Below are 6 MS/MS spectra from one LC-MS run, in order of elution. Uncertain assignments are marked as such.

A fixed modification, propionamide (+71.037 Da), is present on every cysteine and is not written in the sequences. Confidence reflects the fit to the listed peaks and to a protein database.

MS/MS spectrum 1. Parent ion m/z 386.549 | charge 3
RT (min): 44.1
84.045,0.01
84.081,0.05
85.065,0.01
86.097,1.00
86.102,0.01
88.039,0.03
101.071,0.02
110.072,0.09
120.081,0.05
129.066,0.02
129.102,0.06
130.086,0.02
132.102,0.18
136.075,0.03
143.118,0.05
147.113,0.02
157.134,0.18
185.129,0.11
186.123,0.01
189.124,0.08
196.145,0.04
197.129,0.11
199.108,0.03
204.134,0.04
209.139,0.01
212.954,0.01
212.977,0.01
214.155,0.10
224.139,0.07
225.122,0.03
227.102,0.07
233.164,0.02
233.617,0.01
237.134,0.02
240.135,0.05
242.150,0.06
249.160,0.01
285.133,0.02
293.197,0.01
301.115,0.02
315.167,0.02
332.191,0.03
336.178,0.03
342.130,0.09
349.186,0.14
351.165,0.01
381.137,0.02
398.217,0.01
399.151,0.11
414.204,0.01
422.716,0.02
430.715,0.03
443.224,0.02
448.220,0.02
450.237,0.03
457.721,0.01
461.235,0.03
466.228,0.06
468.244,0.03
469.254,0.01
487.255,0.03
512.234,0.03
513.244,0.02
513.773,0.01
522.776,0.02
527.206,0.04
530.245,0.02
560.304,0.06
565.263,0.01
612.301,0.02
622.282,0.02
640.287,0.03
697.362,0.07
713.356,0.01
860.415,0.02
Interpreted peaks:
imm E-H2O 84.05
imm K-NH3 84.08
imm L/I 86.10
imm Q 101.07
imm H 110.07
imm F 120.08
y1-H2O 129.10
y1-NH3 130.09
y1 147.11
a2 157.13
b2 185.13
y2-H2O 186.12
y2 204.13
y3-NH3 315.17
y3 332.19
y7++ 430.72
y4-H2O 443.22
y4 461.24
y8++ 487.26
y9-H2O++ 513.77
y9++ 522.78
y5 560.30
y6 713.36
y7 860.42
Best candidate: LALFH[Oxidation]VEQGK - unlikely, 30%
Neutral mass: 1156.625 Da

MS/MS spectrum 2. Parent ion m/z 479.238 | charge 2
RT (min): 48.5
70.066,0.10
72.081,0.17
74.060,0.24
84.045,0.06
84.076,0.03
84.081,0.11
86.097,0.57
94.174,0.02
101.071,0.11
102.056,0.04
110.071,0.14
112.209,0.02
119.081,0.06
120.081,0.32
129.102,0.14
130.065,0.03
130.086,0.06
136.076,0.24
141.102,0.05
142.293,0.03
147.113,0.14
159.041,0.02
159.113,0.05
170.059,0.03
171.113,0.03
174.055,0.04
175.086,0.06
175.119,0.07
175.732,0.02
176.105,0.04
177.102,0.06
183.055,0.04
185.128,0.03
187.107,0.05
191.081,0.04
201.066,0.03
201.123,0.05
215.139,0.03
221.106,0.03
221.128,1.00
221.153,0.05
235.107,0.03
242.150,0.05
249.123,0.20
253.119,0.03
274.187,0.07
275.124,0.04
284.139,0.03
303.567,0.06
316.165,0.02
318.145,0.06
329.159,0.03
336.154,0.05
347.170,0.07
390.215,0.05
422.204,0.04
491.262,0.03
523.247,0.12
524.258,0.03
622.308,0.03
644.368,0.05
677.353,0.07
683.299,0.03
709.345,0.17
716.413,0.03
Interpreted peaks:
imm V 72.08
a1 74.06
imm K-NH3 84.08
imm F 120.08
y1-H2O 129.10
y1-NH3 130.09
y1 147.11
internal SV-CO 159.11
internal SV 187.11
internal VT 201.12
a2 221.13
internal FS 235.11
b2 249.12
y4-H2O++ 253.12
b3-H2O 318.15
b3 336.15
y2-H2O 347.17
y3 422.20
y4 523.25
y5 622.31
y6 709.35
Best candidate: TFSVTGW[Dioxidation]K - probable, 85%
Monoisotopic mass: 956.4603 Da
Share of listed intensity explained: 54%
Neutral mass: 956.461 Da
Order not shown by the fragments: T1-F2, G6-W7

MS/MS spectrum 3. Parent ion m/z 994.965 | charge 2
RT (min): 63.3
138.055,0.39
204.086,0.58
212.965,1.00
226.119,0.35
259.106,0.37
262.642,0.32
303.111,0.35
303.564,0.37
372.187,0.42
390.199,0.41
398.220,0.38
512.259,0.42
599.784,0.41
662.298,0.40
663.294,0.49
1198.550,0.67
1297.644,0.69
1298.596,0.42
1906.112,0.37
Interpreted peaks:
y3-H2O 259.11
internal GCA 303.11
y4-H2O 372.19
y4 390.20
b3 398.22
b4 512.26
b11++ 599.78
b11 1198.55
b12 1297.64
Best candidate: FLHNPAADQGFVGCALGSN - probable, 90%
Monoisotopic mass: 1987.9210 Da
Share of listed intensity explained: 47%
Neutral mass: 1987.915 Da
Peptide ends: one end was not made by the enzyme
Order not shown by the fragments: F1-H3, P5-F11, G13-A15, L16-N19

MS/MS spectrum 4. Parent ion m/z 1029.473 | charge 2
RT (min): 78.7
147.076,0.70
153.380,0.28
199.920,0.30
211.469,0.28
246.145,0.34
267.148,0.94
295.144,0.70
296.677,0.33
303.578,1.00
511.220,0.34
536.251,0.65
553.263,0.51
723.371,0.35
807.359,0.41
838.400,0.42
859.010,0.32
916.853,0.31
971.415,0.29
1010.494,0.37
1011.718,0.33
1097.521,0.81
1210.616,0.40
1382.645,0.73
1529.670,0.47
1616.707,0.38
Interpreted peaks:
b4 553.26
Best candidate: ELFYEDRHFHEGCFR isolated at M+2 - possible, 55%
Neutral mass: 2056.931 Da (M+2 peak)

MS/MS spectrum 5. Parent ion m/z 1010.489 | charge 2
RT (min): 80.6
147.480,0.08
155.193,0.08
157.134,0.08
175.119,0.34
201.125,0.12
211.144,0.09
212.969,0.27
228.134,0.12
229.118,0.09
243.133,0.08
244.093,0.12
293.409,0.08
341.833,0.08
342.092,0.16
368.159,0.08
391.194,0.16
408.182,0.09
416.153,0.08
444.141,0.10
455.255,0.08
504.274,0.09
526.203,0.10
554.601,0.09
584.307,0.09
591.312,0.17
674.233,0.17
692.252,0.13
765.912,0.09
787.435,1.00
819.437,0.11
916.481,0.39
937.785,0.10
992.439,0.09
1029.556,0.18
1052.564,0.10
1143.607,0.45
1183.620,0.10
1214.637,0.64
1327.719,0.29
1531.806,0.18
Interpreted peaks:
y1 175.12
internal SL 201.13
internal NL 228.13
internal LE 243.13
internal DAG 244.09
b3-H2O 342.09
y3 391.19
y4 504.27
y5 591.31
b7-H2O 674.23
b7 692.25
y7 787.44
y8 916.48
y9 1029.56
y10 1143.61
y11 1214.64
y12 1327.72
y14 1531.81
Best candidate: EDDAGGFIANLEPVSLTDR isolated at M+1 - confident, 99%
Monoisotopic mass: 2017.9593 Da
Share of listed intensity explained: 69%
Neutral mass: 2018.963 Da (M+1 peak)
Order not shown by the fragments: E1-G5, G6-F7, P13-V14, T17-D18

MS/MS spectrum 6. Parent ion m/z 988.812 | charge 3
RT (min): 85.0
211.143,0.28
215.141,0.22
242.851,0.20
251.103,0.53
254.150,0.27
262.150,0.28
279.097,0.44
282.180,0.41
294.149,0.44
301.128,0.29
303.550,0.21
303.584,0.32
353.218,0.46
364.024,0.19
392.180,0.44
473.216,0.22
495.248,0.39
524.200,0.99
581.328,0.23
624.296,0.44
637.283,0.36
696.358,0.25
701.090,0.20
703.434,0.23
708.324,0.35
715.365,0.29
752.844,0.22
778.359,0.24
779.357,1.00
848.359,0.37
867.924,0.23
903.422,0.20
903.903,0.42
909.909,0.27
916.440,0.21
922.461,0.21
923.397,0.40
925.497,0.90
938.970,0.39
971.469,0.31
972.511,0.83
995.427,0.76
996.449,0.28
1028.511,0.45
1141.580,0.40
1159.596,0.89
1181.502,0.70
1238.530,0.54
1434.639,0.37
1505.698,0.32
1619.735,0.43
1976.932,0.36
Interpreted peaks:
internal LP 211.14
a2 251.10
internal GPV 254.15
b2 279.10
internal PIA 282.18
y2 294.15
internal NW 301.13
internal PIAA 353.22
b3 392.18
internal STHF 473.22
y9++ 495.25
y4 524.20
internal PIAAIN[Deamidated] 581.33
y5 637.28
y6 708.32
y7-CH4SO 715.37
y7 779.36
b7 848.36
b15++ 903.42
b16-NH3++ 923.40
y9-CH4SO 925.50
y9-H2O 971.47
b8 995.43
y11-H2O 1141.58
y11 1159.60
b9 1181.50
b10 1238.53
b12 1434.64
b13 1505.70
b14 1619.74
Best candidate: DYLMSTHFWGPVANWGLPIAAIN[Deamidated]DM[Oxidation]K - probable, 95%
Monoisotopic mass: 2963.3986 Da
Share of listed intensity explained: 68%
Neutral mass: 2963.414 Da
Order not shown by the fragments: D1-Y2, M4-H7, P11-V12, G16-L17, P18-I19, N23-D24, M25-K26

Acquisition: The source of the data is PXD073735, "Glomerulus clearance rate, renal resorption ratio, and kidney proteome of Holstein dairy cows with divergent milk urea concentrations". Origin (species): Bos taurus. Kidney cortex and medulla powder was lysed, separated by SDS-PAGE, and each lane cut into 10 slices for in-gel trypsin digestion. Peptides were run on EASY-nLC 1200 C18 nanoLC with a Q Exactive HF Orbitrap; slice data merged per animal. Experimental condition: strain: German Holstein; material: kidney cortex and medulla; medium: total mixed ration, 15% crude protein. Peptides were produced with trypsin as the protease. Tandem mass spectra were obtained on Q Exactive HF.